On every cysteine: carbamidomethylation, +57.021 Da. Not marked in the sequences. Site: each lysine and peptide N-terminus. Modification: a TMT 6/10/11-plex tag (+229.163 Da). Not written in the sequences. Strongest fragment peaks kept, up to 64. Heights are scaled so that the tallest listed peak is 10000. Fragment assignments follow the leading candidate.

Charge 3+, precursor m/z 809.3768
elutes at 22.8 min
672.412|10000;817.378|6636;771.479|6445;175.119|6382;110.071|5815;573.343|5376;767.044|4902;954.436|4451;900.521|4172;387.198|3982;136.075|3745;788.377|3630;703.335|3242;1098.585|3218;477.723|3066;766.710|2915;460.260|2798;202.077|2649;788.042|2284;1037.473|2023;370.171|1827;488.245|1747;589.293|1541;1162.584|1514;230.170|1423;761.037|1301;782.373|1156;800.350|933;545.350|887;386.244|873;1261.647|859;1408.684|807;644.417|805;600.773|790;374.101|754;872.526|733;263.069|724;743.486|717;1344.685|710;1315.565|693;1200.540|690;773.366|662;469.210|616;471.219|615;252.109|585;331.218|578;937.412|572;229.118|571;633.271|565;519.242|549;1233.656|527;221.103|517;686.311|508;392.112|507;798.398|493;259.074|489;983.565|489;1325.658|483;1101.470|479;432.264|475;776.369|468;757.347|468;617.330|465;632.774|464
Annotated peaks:
110.071 → imm(H)
136.075 → imm(Y)
175.119 → y1
229.118 → int. VE
230.170 → cleaved tag
252.109 → int. HN
263.069 → int. M(ox)D
331.218 → b1
370.171 → y3-NH3
374.101 → int. EM(ox)D-H2O
387.198 → y3
392.112 → int. EM(ox)D
432.264 → a2
460.260 → b2
469.210 → y8-NH3^2
471.219 → y4-NH3
477.723 → y8^2
488.245 → y4
545.350 → a3
573.343 → b3
589.293 → y5
600.773 → y10-CH4SO^2
632.774 → y10^2
633.271 → y10^2 13C
644.417 → a4
672.412 → b4
686.311 → y6-NH3
703.335 → y6
743.486 → a5
771.479 → b5
788.042 → prec-CH4SO^3
788.377 → prec-CH4SO^3 13C
800.350 → y7-NH3
817.378 → y7
872.526 → a6
900.521 → b6
937.412 → y8-NH3
954.436 → y8
983.565 → b7-CH4SO
1037.473 → y9-CH4SO
1098.585 → b8-CH4SO
1101.470 → y9
1162.584 → b8
1200.540 → y10-CH4SO
1261.647 → b9-CH4SO
1315.565 → y11-CH4SO
1325.658 → b9
1408.684 → b10-CH4SO
Candidates:
#1 TEIVVEM(ox)DYM(ox)HNNTTPDR, probability 0.99
PTMs: oxidation on M7 and oxidation on M10
Elemental formula: C98[13C]4H161N26[15N]O37S2
Precursor mass error: -0.3 ppm
Bond coverage: 15 of 17
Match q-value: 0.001
Residues whose order the peaks leave open: M7-D8, P16-D17

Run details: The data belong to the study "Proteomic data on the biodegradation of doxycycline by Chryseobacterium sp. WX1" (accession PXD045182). Species sampled: Chryseobacterium sp. P567. Recorded for this sample: strain: WX1; material: cells; time: 24 h; medium: doxycycline degradation medium. Digest: trypsin. Spectra were recorded on Orbitrap Exploris 480 using HCD fragmentation.